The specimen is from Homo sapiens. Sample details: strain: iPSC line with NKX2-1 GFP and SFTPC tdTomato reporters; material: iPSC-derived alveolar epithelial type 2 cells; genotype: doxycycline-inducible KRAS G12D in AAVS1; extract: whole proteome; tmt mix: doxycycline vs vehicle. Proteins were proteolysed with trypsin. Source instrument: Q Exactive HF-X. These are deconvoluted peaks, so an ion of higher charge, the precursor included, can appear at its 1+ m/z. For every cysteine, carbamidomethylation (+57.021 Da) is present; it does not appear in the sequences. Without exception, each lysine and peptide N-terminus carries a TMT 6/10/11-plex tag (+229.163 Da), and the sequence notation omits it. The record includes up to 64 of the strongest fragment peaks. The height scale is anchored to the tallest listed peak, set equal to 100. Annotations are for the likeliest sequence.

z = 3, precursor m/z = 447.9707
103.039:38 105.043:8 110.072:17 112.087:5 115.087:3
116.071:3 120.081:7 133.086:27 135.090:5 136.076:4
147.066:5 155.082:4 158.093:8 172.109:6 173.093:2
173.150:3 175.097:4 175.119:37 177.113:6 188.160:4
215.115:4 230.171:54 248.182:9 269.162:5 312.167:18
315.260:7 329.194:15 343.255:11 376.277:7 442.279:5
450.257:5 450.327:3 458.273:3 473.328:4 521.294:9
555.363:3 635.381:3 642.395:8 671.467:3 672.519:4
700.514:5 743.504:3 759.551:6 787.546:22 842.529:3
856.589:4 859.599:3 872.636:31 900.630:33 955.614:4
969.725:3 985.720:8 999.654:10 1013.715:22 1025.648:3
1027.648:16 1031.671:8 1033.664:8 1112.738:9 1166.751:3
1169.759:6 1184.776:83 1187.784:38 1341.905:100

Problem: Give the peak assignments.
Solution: 112.087 = imm(R-NH3); 158.093 = y1-NH3; 175.119 = y1; 215.115 = y2-NH3; 230.171 = tag ion; 312.167 = y3-NH3; 315.260 = a1; 329.194 = y3; 343.255 = b1; 442.279 = y4; 555.363 = y5; 642.395 = y6; 671.467 = internal KSIL; 672.519 = a2; 700.514 = b2; 759.551 = a3; 787.546 = b3; 872.636 = a4; 900.630 = b4; 985.720 = a5; 999.654 = y7; 1013.715 = b5; 1341.905 = precursor

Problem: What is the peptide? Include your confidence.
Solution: IKSILPGR - very high

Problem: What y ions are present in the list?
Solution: y1, y3, y4, y5, y6 and y7.